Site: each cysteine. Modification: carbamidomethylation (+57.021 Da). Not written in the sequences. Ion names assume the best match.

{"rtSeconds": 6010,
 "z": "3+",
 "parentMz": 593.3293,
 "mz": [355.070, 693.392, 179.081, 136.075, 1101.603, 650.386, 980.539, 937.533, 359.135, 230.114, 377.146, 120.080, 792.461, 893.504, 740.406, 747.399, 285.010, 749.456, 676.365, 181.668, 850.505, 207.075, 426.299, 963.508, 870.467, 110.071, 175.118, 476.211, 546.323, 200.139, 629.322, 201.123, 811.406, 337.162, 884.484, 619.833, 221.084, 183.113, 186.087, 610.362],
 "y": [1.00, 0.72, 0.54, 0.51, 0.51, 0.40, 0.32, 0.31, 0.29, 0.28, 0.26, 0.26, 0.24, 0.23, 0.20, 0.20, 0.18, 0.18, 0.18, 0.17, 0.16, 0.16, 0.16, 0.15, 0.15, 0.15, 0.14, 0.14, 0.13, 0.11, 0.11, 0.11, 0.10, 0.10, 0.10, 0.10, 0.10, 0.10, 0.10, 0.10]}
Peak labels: 175.118 -> y1 +R | 619.833 -> y11²⁺ | 740.406 -> y14²⁺ +AGI | 186.087 -> b3 +GGA | 1101.603 -> b12 | 110.071 -> imm(H)
Sequences that fit:
* GGALAGIHPVDLGALAW(+3.99)R (0.35)
Observed mass: 1776.966 Da

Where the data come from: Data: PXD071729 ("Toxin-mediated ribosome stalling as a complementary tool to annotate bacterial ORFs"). In terms of species, the sample is from Mycobacterium tuberculosis H37Rv. For digestion, trypsin was used. The mass spectrometer used for acquisition was Orbitrap Eclipse.